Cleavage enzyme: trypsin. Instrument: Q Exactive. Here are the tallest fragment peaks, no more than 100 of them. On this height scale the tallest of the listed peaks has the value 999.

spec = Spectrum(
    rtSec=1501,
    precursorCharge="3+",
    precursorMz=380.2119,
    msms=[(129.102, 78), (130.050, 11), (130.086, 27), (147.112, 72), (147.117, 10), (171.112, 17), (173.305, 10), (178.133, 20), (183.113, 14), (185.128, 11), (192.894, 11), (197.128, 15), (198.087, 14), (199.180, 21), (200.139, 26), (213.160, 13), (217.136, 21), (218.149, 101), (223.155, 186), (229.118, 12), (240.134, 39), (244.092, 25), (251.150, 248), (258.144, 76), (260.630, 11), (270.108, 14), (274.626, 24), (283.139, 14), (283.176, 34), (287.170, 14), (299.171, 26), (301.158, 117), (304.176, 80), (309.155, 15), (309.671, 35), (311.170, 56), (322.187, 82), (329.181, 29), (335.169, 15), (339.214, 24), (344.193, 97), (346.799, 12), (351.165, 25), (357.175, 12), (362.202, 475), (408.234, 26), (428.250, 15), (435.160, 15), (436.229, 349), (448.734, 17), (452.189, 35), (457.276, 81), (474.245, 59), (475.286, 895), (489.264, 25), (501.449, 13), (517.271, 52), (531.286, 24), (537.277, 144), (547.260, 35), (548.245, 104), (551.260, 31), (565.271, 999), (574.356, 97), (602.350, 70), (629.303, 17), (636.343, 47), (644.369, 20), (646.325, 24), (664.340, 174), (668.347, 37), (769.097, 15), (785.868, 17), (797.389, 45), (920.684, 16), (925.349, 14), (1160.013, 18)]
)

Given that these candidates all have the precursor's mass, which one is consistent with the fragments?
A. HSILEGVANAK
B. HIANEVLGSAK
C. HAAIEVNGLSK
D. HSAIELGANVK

Option: B; peptide: HIANEVLGSAK. Matching b and y ions: 2 for A, 11 for B, 2 for C and 1 for D.

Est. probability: 99%
What each peak is:
147.112 → y1
218.149 → y2
362.202 → y4
475.286 → y5
574.356 → y6
251.150 → b2
322.187 → b3
436.229 → b4
565.271 → b5
283.139 → b5²⁺
664.340 → b6
129.102 → y1-H2O
130.086 → y1-NH3
200.139 → y2-H2O
287.170 → y3-H2O
344.193 → y4-H2O
457.276 → y5-H2O
304.176 → b3-H2O
547.260 → b5-H2O
548.245 → b5-NH3
274.626 → b5-NH3²⁺
646.325 → b6-H2O
223.155 → a2
408.234 → a4
537.277 → a5
636.343 → a6
171.112 → internal-LG
185.128 → internal-IA
213.160 → internal-VL
229.118 → internal-EV
240.134 → internal-LGS-H2O
244.092 → internal-NE
258.144 → internal-LGS
299.171 → internal-IAN
329.181 → internal-LGSA